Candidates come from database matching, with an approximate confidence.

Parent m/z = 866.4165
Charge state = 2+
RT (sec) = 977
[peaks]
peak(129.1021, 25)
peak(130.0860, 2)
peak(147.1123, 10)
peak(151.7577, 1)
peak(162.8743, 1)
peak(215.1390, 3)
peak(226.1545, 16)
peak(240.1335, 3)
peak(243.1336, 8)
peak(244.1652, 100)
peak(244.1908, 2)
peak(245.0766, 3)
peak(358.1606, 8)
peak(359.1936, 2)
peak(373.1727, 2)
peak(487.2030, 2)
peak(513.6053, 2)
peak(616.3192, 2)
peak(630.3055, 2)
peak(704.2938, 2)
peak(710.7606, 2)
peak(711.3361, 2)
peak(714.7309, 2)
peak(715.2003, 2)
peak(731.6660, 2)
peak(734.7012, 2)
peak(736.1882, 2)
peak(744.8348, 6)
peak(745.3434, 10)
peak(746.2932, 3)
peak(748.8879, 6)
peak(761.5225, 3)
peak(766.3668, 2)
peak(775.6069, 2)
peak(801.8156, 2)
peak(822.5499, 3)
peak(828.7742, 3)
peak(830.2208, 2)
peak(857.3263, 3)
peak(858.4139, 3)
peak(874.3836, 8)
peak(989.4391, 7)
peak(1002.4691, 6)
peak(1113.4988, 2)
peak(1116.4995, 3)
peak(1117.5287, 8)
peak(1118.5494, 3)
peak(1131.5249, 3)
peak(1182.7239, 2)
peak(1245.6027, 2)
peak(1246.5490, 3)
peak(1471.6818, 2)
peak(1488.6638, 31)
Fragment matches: no ion series assigned
First choice: unknown

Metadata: The sample is from Homo sapiens. The sample: strain: UM-UC-3; material: cultured cells; genotype: empty vector control; health: urothelial carcinoma; medium: DMEM GlutaMAX with 10% fetal calf serum. enzyme=trypsin. Instrument: Q Exactive, HCD.